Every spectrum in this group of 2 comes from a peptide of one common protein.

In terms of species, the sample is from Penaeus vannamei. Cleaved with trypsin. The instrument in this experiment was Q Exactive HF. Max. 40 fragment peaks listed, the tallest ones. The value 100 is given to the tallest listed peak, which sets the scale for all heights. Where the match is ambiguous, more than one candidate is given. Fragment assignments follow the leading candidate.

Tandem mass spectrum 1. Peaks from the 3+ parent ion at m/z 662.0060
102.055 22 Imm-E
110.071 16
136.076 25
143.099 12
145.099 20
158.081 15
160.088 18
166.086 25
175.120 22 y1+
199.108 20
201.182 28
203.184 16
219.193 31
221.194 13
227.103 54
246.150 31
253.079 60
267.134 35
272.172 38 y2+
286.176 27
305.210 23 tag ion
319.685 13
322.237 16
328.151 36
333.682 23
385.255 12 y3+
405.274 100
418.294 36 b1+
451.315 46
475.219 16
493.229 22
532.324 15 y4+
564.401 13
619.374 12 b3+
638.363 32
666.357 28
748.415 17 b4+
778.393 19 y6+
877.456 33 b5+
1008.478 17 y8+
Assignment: (itraq8)-LSNEEVTEDMFIPR
Posterior probability: 99%
Other contenders: none

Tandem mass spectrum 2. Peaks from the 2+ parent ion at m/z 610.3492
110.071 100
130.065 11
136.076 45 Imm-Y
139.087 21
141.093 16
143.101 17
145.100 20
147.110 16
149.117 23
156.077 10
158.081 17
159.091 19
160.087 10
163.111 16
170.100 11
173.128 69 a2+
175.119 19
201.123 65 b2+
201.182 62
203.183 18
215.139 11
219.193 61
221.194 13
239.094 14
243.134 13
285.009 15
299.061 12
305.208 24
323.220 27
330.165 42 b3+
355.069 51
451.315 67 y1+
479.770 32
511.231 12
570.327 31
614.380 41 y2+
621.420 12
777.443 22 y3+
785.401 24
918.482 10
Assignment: SLELYYK(itraq8)
Posterior probability: 98%
Other contenders: none

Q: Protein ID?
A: Prolyl 3-hydroxylase 1 (C7M84_009034, A0A423T7Z1).

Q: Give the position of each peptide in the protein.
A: SLELYYK (222-228), LSNEEVTEDMFIPR (328-341).

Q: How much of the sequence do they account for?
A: They account for 21 of the protein's 422 residues (5%).